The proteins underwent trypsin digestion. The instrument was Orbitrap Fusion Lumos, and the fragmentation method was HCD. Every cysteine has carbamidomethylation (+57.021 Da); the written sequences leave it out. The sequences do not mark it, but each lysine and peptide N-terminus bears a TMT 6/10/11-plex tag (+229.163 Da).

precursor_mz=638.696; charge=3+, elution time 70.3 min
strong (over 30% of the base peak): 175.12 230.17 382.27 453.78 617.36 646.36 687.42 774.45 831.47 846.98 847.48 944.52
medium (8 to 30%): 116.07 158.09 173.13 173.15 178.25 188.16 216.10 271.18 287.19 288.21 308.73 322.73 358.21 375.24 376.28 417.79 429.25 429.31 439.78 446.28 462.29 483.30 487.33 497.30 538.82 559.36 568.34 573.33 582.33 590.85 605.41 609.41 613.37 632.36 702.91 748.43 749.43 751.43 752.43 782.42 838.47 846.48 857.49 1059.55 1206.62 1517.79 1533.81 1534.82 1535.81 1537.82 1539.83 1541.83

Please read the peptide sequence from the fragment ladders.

Precursor m/z 638.696, charge 3+, neutral mass 1913.066 Da.

In the y series, reading runs from the C-terminus and begins at water plus a proton (19.018):
y1 175.12: +156.10 = R
y2 288.21: +113.09 = L/I
y3 375.24: +87.03 = S
y4 446.28: +71.04 = A
y5 559.36: +113.08 = L/I
y6 687.42: +128.06 = Q
y7 774.45: +87.03 = S
MH+ - last y ion: 1139.62 = a gap (residues unknown)

b ions, from the N-terminus, starting at a proton (1.007):
b1 287.19: +286.18 = G with the terminal +229.16
b? 1539.83: +1252.64 = a gap (residues unknown)
Beyond the last b ion, up to the whole peptide (MH+, less water): 356.23 = a gap (residues unknown)

Between the cleavages of b 287.19 and y 774.45, by the precursor mass: 853.44 = a gap (residues unknown)

These singly charged ions give only part of the sequence: G[gap 853.44]SQLASLR. Any L could be I.

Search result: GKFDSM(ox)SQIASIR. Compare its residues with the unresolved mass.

853.44: K(tmt)FDSM(ox), 853.421 by calculation
Calculated mass 1913.045 Da; observed 1913.066 Da.

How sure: almost certain
Fragment annotation: [(175.12, "y1+"), (288.21, "y2+"), (375.24, "y3+"), (446.28, "y4+"), (559.36, "y5+"), (687.42, "y6+"), (774.45, "y7+"), (287.19, "b1+"), (322.73, "b2++"), (453.78, "b4++"), (497.30, "b5++"), (1539.83, "b10+"), (158.09, "y1-NH3+"), (271.18, "y2-NH3+"), (358.21, "y3-NH3+"), (429.25, "y4-NH3+"), (857.49, "y8-CH4SO+"), (944.52, "y9-CH4SO+"), (1059.55, "y10-CH4SO+"), (1206.62, "y11-CH4SO+"), (617.36, "parent-CH4SO+++"), (230.17, "whole tag")]